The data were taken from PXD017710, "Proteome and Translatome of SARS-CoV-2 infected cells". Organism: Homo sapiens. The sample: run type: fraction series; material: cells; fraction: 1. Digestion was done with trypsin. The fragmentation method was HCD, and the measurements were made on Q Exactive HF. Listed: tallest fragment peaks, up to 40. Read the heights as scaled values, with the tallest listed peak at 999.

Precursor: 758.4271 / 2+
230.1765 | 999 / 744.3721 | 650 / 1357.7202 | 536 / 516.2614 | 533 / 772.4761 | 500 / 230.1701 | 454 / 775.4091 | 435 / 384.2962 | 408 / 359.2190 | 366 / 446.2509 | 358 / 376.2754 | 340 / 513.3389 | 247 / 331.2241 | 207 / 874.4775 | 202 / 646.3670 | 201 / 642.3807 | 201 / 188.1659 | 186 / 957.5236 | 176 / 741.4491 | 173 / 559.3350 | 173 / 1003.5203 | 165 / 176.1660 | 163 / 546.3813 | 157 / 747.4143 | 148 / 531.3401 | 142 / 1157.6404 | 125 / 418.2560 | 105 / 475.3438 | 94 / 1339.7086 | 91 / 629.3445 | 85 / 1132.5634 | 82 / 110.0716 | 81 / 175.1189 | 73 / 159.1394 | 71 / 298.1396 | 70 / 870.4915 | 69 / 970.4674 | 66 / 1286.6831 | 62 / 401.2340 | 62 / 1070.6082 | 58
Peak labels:
| m/z | ion |
|---|---|
| 376.2754 | y1 |
| 475.3438 | y2 |
| 546.3813 | y3 |
| 772.4761 | y5 |
| 401.2340 | b2 |
| 516.2614 | b3 |
| 629.3445 | b4 |
| 744.3721 | b5 |
| 970.4674 | b7 |
| 298.1396 | internal PEA |
| 230.1701 | intact tag |
Top hit: [TMT6plex]-GNDIDPEAVK[TMT6plex] [0.99]
Mods: a TMT 6/10/11-plex tag on the N-terminus and a TMT 6/10/11-plex tag on K10
Elemental formula: C60[13C]8H112N14[15N]2O22
Monoisotopic mass: 1514.8346 Da
Error: +3.3 ppm
Explained intensity: 32%
Organism: Homo sapiens
Order not shown by the fragments: G1-N2, P6-E7